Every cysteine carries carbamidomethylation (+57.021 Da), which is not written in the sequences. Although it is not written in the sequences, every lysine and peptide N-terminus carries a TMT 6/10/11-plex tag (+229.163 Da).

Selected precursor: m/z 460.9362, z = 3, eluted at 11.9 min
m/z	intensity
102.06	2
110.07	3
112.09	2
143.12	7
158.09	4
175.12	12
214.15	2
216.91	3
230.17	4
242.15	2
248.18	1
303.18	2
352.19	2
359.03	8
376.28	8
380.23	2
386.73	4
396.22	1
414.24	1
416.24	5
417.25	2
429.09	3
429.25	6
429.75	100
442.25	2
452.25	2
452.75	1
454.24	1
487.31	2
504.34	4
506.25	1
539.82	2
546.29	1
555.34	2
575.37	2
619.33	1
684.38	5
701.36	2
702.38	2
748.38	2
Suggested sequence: RLHELAEQR, tentative
Peak labels: 175.12 y1, 230.17 intact tag, 158.09 y1-NH3, 110.07 immonium H, 102.06 immonium E, 303.18 y2, 112.09 immonium R-NH3, 539.82 b7++

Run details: The sample analysed here came from Rattus norvegicus. Conditions of this sample: material: adenohypophysis; multiplexed conditions: negative control and GnRH (gonadorelin) treated. For digestion, trypsin was used. Recorded with HCD fragmentation (instrument: Q Exactive HF).